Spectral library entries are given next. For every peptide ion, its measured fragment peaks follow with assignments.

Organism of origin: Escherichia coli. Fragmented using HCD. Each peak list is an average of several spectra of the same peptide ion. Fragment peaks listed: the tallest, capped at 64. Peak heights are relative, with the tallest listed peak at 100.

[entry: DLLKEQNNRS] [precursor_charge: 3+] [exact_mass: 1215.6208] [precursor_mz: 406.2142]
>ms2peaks
102.055, 4 imm E | 110.072, 17 | 112.087, 4 imm R-NH3 | 128.107, 4 | 129.103, 100 | 130.065, 5 |
130.087, 27 | 136.076, 7 | 138.092, 4 | 141.066, 5 | 141.103, 10 | 145.097, 6 |
147.113, 40 | 156.102, 7 | 157.134, 7 | 159.077, 7 | 166.061, 3 | 173.092, 5 |
173.129, 5 | 175.119, 11 | 183.113, 13 | 184.097, 3 | 195.087, 4 | 201.124, 100 a2 |
215.411, 18 | 229.119, 9 b2 | 231.113, 5 | 235.119, 6 | 242.186, 9 | 244.166, 8 |
246.181, 3 | 248.653, 3 | 260.196, 3 | 270.656, 15 | 284.653, 6 | 285.168, 6 |
313.186, 3 | 359.240, 4 | 371.228, 5 int(LKE) | 376.195, 8 y3 | 429.707, 11 y7-NH3++ | 438.221, 32 y7++ |
466.758, 8 | 472.214, 4 | 486.251, 4 y8-NH3++ | 490.237, 12 y4 | 494.763, 18 y8++ | 507.774, 4 |
540.305, 7 | 558.298, 5 | 568.300, 16 | 573.262, 4 | 601.269, 5 y5-NH3 | 618.296, 19 y5 |
627.263, 4 | 639.372, 11 | 660.304, 3 | 667.369, 8 | 729.329, 6 y6-H2O | 730.314, 8 y6-NH3 |
747.339, 59 y6 | 795.450, 4 | 856.399, 4 | 875.436, 5 y7
How sure: 99%

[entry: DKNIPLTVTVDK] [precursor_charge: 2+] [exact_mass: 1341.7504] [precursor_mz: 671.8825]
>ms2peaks
101.071, 14 | 102.055, 9 | 110.071, 23 | 116.071, 10 | 120.081, 66 | 129.102, 78 y1-H2O |
130.086, 13 y1-NH3 | 136.075, 49 | 143.081, 6 | 143.118, 7 | 145.097, 6 | 147.113, 31 y1 |
155.081, 6 | 157.133, 6 | 158.092, 5 | 161.092, 12 | 169.133, 16 | 171.076, 25 |
171.113, 16 | 173.092, 8 | 175.119, 26 | 185.128, 7 | 185.165, 13 | 186.124, 9 |
187.071, 7 | 187.108, 6 | 187.144, 11 | 189.087, 16 | 197.128, 19 | 199.108, 18 |
200.139, 8 | 204.134, 48 | 209.092, 10 | 213.159, 8 | 215.139, 15 | 221.128, 44 |
226.118, 45 b2-H2O | 227.101, 7 b2-NH3 | 228.134, 8 | 244.129, 57 b2 | 249.123, 14 | 262.140, 12 y2 |
294.181, 8 | 297.156, 6 | 315.165, 32 | 340.160, 10 b3-H2O | 341.145, 7 b3-NH3 | 356.229, 6 int(KNI) |
358.173, 28 b3 | 367.196, 9 | 384.223, 12 | 443.260, 14 a4 | 454.230, 13 b4-NH3 | 462.254, 14 y4 |
471.256, 20 b4 | 494.297, 7 | 593.366, 7 | 662.369, 8 y6 | 705.345, 24 | 726.401, 6 |
872.508, 100 y8 | 985.590, 11 y9 | 1099.633, 14 y10 | 1101.620, 19
How sure: 99%

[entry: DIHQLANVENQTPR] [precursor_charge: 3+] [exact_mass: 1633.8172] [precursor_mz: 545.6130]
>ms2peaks
115.087, 15 | 120.081, 17 | 124.039, 55 | 129.102, 39 | 130.086, 15 | 132.077, 13 |
136.076, 25 | 143.118, 49 | 147.113, 28 | 158.092, 25 y1-NH3 | 171.112, 18 | 175.119, 81 y1 |
186.123, 18 | 188.037, 20 | 196.144, 14 | 201.123, 27 a2 | 203.121, 37 | 205.064, 26 |
226.082, 20 | 229.118, 15 b2 | 231.116, 17 | 243.109, 28 int(NQ) | 249.098, 13 | 251.150, 14 int(IH) |
255.145, 54 y2-NH3 | 266.124, 39 int(HQ) | 267.115, 18 | 272.171, 55 y2 | 290.166, 26 | 304.206, 14 |
329.193, 22 | 348.163, 37 b3-H2O | 356.193, 17 y3-NH3 | 361.197, 15 | 366.176, 61 b3 | 373.219, 31 y3 |
383.203, 24 | 407.204, 14 | 450.246, 15 int(HQLA) | 466.240, 18 a4 | 484.251, 23 y4-NH3 | 494.235, 79 b4 |
501.279, 25 y4 | 527.339, 41 | 528.325, 61 | 564.289, 18 | 571.293, 13 | 579.326, 16 a5 |
591.324, 17 | 598.294, 20 y5-NH3 | 607.321, 53 b5 | 615.320, 100 y5 | 661.334, 26 b6-NH3 | 678.356, 38 b6 |
709.323, 12 | 726.353, 18 y6-H2O | 727.341, 37 y6-NH3 | 744.360, 60 y6 | 747.378, 13 | 755.331, 16 |
764.404, 12 a7 | 792.396, 40 b7 | 843.430, 16 y7 | 891.467, 17 b8
How sure: 99%